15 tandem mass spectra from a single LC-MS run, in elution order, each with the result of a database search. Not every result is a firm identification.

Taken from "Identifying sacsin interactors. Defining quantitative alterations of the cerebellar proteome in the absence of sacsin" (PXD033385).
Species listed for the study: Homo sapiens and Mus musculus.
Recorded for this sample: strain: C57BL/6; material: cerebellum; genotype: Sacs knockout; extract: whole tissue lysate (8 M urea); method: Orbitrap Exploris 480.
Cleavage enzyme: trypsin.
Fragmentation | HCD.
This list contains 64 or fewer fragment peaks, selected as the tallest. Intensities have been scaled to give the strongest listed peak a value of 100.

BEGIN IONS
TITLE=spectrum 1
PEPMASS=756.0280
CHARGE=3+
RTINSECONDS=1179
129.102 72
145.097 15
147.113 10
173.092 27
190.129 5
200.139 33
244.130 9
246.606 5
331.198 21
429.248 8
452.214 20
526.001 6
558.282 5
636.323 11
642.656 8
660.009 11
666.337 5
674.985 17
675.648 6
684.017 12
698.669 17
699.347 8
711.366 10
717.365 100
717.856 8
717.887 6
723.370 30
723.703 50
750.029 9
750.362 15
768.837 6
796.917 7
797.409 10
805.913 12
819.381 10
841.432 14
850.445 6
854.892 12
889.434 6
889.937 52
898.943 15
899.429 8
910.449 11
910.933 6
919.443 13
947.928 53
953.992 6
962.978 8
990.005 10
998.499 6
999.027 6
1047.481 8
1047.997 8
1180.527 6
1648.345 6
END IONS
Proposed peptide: TAAKGEATAERPGEAAVASS[+79.9663]PSK
Confidence: leaning
Competing matches: TAAKGEATAERPGEAAVAS[+79.9663]SPSK (doubtful)
Same sequence; the site is what is uncertain.
Protein: Myristoylated alanine-rich C-kinase substrate (Marcks, P26645)
Residues: 8-30
Species: Mus musculus
Matched peaks (top candidate):
ion	m/z
y1-H2O+	129.102
y19++	947.928
precursor-H3PO4+++ isotope	723.703
precursor-H3PO4+++	723.370
b2+	173.092
y3+	331.198
y21+++	698.669
y20+++	674.985
a2+	145.097
y19-H3PO4++	898.943
precursor-NH3+++	750.362
b18++	841.432
b20-H3PO4++	919.443
y17++	854.892
b17++	805.913
y16++	819.381
y1+	147.113
b17-NH3++	797.409
precursor-H2O+++	750.029
b3+	244.130
y20-H3PO4++	962.978
b5+	429.248
y21++	1047.481
b17-H2O++	796.917
y21-H3PO4++	998.499
y12+	1180.527
b6+	558.282

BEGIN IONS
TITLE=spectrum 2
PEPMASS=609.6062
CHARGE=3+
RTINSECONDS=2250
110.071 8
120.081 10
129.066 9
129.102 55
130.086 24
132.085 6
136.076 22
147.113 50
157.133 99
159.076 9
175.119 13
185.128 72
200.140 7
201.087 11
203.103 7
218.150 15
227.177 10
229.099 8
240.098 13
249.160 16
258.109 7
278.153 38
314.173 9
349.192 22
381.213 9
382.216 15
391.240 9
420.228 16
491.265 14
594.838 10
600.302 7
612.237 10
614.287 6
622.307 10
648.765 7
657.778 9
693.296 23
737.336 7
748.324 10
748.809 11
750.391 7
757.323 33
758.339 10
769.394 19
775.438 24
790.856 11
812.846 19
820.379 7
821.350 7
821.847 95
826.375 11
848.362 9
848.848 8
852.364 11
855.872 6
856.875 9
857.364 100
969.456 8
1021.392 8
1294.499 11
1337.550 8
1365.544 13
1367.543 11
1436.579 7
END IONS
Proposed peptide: LAEQAERYDDM[+15.9949]AS[-18.0106]AMK
Confidence: doubtful
Competing matches: LAEQAE[-18.0106]RYDDM[+15.9949]ASAMK (doubtful); LAEQAERYD[-18.0106]DM[+15.9949]ASAMK (doubtful); LAEQAERYDD[-18.0106]M[+15.9949]ASAMK (doubtful)
Same sequence; the site is what is uncertain.
Matched peaks (top candidate):
ion	m/z
y15++	857.364
a2+	157.133
y14++	821.847
b2+	185.128
y1-H2O+	129.102
y1+	147.113
y2+	278.153
y13++	757.323
y1-NH3+	130.086
y12++	693.296
y3+	349.192
immonium Y	136.076
y14-H2O++	812.846
internal EQ-H2O	240.098
internal AE	201.087
y13-NH3++	748.809
y13-H2O++	748.324
y11++	657.778
y15-H2O++	848.362
b3+	314.173
y15-NH3++	848.848
internal EQ	258.109

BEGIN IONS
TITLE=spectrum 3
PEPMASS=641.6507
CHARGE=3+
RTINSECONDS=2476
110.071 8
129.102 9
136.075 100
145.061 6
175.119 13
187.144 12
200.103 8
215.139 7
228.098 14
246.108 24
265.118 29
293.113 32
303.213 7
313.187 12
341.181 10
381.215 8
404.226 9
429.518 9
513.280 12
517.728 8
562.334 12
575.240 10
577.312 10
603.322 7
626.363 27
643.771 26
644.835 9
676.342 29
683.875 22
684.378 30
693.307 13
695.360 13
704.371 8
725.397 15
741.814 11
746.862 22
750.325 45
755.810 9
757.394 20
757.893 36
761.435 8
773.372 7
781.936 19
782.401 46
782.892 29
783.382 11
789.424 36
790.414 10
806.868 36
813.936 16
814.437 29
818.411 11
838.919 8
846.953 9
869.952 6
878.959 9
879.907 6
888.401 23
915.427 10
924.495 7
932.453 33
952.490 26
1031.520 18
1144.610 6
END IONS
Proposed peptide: GRGLEYLYLSVHDEDR at M+1
Confidence: tentative
Matched peaks:
ion	m/z
immonium Y	136.075
b7+	789.424
b6+	676.342
b8+	952.490
y1+	175.119
b5+	513.280
immonium H	110.071
a7+	761.435
a8+	924.495

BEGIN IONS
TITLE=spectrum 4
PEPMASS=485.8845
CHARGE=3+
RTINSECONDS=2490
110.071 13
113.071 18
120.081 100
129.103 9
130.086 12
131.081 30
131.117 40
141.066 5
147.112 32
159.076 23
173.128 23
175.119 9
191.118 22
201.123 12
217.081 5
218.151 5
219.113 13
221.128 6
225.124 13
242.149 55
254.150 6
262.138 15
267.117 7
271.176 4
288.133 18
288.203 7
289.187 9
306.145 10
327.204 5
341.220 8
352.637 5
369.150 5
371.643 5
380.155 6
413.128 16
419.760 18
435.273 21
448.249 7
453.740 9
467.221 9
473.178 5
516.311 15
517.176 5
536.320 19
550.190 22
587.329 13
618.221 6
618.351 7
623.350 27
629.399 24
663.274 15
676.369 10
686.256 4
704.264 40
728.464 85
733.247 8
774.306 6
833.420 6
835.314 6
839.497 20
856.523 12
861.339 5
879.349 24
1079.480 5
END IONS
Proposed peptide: GTFASLSELHC[+47.9847]DK
Confidence: fairly confident
PTMs: trioxidation on C11
Precursor error: -2.1 ppm
Matched peaks:
ion	m/z
immonium F	120.081
y1+	147.112
a2+	131.081
y7+	879.349
b2+	159.076
y4+	550.190
b3-H2O+	288.133
y3+	413.128
y5+	663.274
y2+	262.138
immonium H	110.071
y1-NH3+	130.086
b3+	306.145
internal SELH	467.221
y1-H2O+	129.103
y6-H2O+	774.306
y7-H2O+	861.339
b2-H2O+	141.066

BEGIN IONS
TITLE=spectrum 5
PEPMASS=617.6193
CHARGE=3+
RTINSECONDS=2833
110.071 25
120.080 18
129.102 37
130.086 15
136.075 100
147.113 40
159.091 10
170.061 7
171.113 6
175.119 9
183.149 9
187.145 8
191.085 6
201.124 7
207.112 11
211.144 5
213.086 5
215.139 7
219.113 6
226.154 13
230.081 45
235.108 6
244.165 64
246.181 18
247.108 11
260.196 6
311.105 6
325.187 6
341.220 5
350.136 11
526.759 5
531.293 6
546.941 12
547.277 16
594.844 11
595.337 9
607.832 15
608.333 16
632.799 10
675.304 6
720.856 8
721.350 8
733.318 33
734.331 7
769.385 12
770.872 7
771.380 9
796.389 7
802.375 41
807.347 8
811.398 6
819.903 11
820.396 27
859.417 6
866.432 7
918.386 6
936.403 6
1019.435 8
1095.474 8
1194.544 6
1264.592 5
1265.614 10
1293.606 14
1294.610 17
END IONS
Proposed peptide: YADLTEDQLPSC[+57.0215]ES[-18.0106]LK
Confidence: doubtful
Competing matches: YADLTEDQLPS[-18.0106]C[+57.0215]ESLK (doubtful); YADLTEDQLPSC[+57.0215]E[-18.0106]SLK (doubtful)
Same sequence; the site is what is uncertain.
Matched peaks (top candidate):
ion	m/z
immonium Y	136.075
y7+	802.375
y1+	147.113
y1-H2O+	129.102
y1-NH3+	130.086
b3+	350.136
a2+	207.112
b2+	235.108
b8-H2O+	918.386
y2+	260.196
b8+	936.403
b6-H2O+	675.304

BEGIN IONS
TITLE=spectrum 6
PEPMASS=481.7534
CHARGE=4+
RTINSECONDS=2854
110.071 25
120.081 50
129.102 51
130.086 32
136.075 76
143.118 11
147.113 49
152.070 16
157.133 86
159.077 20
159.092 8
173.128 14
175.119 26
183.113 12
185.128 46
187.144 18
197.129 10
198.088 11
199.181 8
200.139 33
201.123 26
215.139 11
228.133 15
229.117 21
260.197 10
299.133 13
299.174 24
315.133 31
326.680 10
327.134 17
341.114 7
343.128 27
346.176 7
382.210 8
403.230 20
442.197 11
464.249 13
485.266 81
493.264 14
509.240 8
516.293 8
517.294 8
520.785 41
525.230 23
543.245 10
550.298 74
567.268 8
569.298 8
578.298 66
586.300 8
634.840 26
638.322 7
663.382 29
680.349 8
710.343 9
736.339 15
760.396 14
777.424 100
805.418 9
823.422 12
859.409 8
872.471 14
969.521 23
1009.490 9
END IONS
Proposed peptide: no confident match

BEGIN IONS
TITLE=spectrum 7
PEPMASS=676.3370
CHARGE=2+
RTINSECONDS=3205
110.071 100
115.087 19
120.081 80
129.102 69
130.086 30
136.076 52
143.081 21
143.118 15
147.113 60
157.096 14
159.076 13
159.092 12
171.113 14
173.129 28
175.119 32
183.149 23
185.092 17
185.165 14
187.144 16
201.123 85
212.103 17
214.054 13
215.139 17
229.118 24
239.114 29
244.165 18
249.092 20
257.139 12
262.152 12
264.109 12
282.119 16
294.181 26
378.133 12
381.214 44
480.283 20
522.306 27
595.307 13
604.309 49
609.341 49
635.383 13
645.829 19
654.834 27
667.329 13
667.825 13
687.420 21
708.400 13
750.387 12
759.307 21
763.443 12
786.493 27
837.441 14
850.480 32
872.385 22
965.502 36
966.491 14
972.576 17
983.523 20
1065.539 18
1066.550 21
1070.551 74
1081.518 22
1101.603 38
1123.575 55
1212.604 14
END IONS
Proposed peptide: [+43.0058]-THSDQFLVSFK
Confidence: fairly confident
PTMs: carbamylation on the N-terminus
Precursor error: +1.9 ppm
Protein: ATP synthase F(1) complex subunit gamma, mitochondrial (Atp5f1c, Q91VR2)
Residues: 144-154
Species: Mus musculus
Matched peaks:
ion	m/z
immonium H	110.071
immonium F	120.081
y9+	1070.551
y1-H2O+	129.102
y1+	147.113
y10++	604.309
y3+	381.214
y8-H2O+	965.502
y7-H2O+	850.480
y1-NH3+	130.086
y2+	294.181
b7+	872.385
b6+	759.307
y8+	983.523
y4+	480.283
b2+	282.119
y8-NH3+	966.491
precursor-NH3++	667.825
precursor-H2O++	667.329
y10-H2O++	595.307
b2-H2O+	264.109

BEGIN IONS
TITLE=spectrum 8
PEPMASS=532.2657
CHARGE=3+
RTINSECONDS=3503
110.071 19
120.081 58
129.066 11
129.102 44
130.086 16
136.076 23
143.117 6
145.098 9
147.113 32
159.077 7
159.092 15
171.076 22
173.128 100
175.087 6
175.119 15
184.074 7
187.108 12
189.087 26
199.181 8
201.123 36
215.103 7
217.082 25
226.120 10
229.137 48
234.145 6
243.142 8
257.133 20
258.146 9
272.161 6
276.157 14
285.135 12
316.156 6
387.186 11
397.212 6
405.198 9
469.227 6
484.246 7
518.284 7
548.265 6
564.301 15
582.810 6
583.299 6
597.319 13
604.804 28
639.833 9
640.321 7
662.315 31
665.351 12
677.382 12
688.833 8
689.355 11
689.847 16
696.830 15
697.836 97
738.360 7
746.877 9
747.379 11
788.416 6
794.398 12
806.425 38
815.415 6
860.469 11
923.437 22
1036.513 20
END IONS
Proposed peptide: TDVN[+0.9840]KIEEFLEEK
Confidence: fairly confident
PTMs: deamidation on N4
Precursor error: -1.3 ppm
Matched peaks:
ion	m/z
immonium F	120.081
y1-H2O+	129.102
y1+	147.113
a2+	189.087
b2+	217.082
y7+	923.437
y8+	1036.513
y1-NH3+	130.086
y11++	689.847
y2+	276.157
y5+	665.351
y6+	794.398
y12++	747.379
y3-H2O+	387.186
y3+	405.198
y2-H2O+	258.146
y12-H2O++	738.360
y4+	518.284
y10++	640.321
b3+	316.156
y9++	582.810

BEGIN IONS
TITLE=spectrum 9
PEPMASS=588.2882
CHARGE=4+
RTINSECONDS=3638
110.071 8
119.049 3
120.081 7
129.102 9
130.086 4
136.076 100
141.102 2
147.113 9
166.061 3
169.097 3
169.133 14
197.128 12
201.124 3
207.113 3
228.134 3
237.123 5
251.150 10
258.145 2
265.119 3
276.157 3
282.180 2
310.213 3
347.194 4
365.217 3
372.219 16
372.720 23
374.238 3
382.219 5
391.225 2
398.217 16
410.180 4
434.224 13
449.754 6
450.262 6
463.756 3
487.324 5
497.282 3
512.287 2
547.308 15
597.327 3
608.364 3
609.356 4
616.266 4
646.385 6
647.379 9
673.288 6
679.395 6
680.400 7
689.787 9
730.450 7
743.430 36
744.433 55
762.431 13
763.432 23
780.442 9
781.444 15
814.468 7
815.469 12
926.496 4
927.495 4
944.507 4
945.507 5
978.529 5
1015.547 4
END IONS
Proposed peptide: TREGNDLYH[+15.9949]EM[+15.9949]IESGVINLK
Confidence: doubtful
Matched peaks:
ion	m/z
immonium Y	136.076
b11++	689.787
y1-H2O+	129.102
y1+	147.113
immonium H	110.071
y7+	730.450
b6+	673.288
y4+	487.324
b10++	616.266
y1-NH3+	130.086
y3+	374.238

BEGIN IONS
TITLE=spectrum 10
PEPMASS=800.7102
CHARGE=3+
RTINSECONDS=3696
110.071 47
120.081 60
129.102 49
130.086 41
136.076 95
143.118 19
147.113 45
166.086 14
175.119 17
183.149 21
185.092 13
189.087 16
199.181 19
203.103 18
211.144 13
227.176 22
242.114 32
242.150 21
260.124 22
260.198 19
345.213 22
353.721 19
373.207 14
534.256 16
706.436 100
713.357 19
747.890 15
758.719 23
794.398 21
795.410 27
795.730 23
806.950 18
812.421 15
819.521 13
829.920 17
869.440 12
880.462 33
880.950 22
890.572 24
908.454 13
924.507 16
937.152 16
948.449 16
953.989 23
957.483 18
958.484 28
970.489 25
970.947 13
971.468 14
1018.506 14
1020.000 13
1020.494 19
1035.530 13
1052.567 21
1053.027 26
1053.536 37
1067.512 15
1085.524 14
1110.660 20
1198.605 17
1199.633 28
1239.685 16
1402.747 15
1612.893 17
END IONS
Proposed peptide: TTC[+57.0215]EFTGDILRTPVSEDMLGR at M+2
Confidence: leaning
Matched peaks:
ion	m/z
immonium F	120.081
y16++	880.462
y17++	953.989
b2+	203.103
y15++	829.920
y1+	175.119
y18++	1018.506
b2-H2O+	185.092

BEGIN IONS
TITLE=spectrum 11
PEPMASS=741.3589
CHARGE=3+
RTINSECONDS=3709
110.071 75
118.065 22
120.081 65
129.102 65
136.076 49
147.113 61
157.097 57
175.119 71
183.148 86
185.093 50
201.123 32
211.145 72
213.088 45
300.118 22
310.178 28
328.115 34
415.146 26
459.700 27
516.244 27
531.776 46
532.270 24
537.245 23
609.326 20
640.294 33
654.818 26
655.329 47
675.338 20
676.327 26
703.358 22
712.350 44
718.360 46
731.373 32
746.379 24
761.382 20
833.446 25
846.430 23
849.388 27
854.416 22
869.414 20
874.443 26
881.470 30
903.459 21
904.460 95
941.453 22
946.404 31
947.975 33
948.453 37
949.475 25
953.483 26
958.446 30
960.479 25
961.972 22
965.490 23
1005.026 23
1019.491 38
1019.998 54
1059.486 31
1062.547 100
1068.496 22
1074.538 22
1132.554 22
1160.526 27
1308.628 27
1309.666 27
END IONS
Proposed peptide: SPDDPS[+27.9949]RYITPDQLADLYK
Confidence: leaning
Competing matches: SPDDPSRYIT[+27.9949]PDQLADLYK (doubtful)
Same sequence; the site is what is uncertain.
Protein: Alpha-enolase (Eno1, P17182)
Residues: 263-281
Species: Mus musculus
Matched peaks (top candidate):
ion	m/z
y9+	1062.547
y15++	904.460
y1-H2O+	129.102
y1+	147.113
a2+	157.097
y17++ isotope	1019.998
b2+	185.093
immonium Y	136.076
y9++	531.776
y18+++	712.350
y17++	1019.491
y8-NH3+	948.453
internal PDD	328.115
internal PDQLAD	640.294
b9+	1059.486
b8+	946.404
y2+	310.178
b10+	1160.526
b4+	415.146
y16-NH3++	953.483
y7-NH3+	833.446
internal PS[+27.9949]RYIT	746.379
y8+	965.490
b3+	300.118
y16++	961.972
y5+	609.326

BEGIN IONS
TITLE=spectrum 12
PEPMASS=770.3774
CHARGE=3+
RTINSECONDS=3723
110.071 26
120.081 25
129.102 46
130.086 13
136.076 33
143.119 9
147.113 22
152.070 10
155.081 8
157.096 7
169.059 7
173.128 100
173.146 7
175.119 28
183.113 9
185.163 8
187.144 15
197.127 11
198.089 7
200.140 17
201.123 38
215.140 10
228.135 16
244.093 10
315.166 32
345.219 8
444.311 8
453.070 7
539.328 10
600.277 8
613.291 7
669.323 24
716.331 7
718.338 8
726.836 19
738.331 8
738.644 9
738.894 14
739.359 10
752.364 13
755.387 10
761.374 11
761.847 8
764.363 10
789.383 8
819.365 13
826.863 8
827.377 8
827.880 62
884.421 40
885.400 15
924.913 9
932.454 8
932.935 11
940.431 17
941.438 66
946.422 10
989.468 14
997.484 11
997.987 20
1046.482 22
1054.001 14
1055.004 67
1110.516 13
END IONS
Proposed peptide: TVNLNLW[+15.9949]DTAGQEEYDRLR
Confidence: fairly confident
PTMs: oxidation on W7
Precursor error: +0.9 ppm
Protein: Rho-related GTP-binding protein RhoG (RHOG, P84095)
Residues: 50-68
Species: Homo sapiens
Matched peaks:
ion	m/z
a2+	173.128
y17++	1055.004
y15++	941.438
y13++	827.880
y14++	884.421
b2+	201.123
immonium Y	136.076
b3+	315.166
y1+	175.119
y11++	669.323
y17-NH3++	1046.482
y16++	997.987
y12++	726.836
internal NL-CO	200.140
internal NL	228.135
y16-NH3++	989.468
y13-NH3++	819.365
y15-NH3++	932.935
precursor-H2O+++	764.363
b2-H2O+	183.113
y3+	444.311
y12-NH3++	718.338

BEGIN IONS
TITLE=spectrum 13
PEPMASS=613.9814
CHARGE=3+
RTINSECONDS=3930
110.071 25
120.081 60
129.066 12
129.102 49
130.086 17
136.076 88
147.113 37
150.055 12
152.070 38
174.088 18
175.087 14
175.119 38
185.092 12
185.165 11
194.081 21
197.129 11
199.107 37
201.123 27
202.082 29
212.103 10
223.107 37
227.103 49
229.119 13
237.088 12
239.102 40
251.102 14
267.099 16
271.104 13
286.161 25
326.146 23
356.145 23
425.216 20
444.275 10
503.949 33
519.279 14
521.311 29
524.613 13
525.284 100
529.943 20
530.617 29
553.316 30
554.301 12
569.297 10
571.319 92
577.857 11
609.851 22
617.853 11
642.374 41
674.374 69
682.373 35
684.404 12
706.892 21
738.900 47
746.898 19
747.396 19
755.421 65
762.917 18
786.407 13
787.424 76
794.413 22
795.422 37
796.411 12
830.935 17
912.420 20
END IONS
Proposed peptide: YSPEEIAM[+31.9898]ATVTALRR
Confidence: doubtful
Matched peaks:
ion	m/z
immonium Y	136.076
y1+	175.119
a2+	223.107
y14++	795.422
y12++	682.373
y14+++	530.617
y13++ isotope	747.396
y13++	746.898
b2+	251.102
y14-H2O++	786.407
y11++	617.853
y8++	444.275

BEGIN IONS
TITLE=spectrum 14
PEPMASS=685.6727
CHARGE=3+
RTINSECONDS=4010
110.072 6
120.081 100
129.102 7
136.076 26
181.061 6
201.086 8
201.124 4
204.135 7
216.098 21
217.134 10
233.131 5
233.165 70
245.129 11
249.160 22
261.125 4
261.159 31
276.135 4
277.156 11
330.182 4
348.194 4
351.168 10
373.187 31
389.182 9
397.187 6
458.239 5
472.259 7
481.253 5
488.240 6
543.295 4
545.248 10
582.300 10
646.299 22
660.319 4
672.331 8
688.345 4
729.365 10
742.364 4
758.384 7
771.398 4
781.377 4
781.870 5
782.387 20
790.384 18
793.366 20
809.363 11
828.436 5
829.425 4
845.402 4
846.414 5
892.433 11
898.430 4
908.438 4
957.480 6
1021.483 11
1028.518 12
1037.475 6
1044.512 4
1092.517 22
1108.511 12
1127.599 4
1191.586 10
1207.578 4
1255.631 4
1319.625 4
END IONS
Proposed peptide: FLSQP[+15.9949]FQVAEVFTGHM[+15.9949]GK
Confidence: leaning
Matched peaks:
ion	m/z
immonium F	120.081
a2+	233.165
b2+	261.159
y10+	1092.517
y6+	646.299
internal SQ	216.098
y7+	793.366
y14++	790.384
y10-CH4SO+	1028.518
y9+	1021.483
y8+	892.433
y5+	545.248
y6-CH4SO+	582.300
y3+	351.168
y11+	1191.586
y7-CH4SO+	729.365
internal QP[+15.9949]F	389.182
internal AE	201.086
y14-CH4SO++	758.384
y1-H2O+	129.102
y2+	204.135
y9-CH4SO+	957.480
y7++	397.187
immonium H	110.072
b7-H2O+	846.414
y14-NH3++	781.870
y8-CH4SO+	828.436
y5-CH4SO+	481.253
b4-H2O+	458.239
b3-H2O+	330.182
b3+	348.194
y14-H2O++	781.377
internal FQ	276.135
y15-H2O++	845.402
internal P[+15.9949]F	261.125
y12++	660.319
internal LS	201.124
y12+	1319.625

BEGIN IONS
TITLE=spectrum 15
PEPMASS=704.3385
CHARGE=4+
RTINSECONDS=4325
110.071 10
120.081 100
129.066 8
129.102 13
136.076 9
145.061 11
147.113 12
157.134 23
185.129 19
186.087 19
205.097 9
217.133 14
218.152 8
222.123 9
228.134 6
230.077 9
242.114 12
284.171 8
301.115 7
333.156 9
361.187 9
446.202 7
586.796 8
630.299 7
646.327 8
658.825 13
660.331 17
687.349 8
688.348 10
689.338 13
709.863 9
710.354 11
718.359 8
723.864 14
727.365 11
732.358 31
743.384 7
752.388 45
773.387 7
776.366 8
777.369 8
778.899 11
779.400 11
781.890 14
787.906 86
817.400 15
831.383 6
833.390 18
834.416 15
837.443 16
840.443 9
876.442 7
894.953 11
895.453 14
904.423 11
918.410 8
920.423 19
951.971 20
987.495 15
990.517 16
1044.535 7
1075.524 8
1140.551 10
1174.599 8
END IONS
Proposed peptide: SGPFGQIFRPDNFVFGQSGAGNNW[+15.9949]AK
Confidence: tentative
Matched peaks:
ion	m/z
immonium F	120.081
b13++	732.358
internal GAG	186.087
y9+	920.423
y8+	833.390
b9+	990.517
b8+	834.416
b14++	781.890
b12++	658.825
y1-H2O+	129.102
y1+	147.113
b3+	242.114
b2+	145.061
internal NFV	361.187
internal FGQ	333.156
y2+	218.152
y7+	776.366
b7+	687.349
b5+	446.202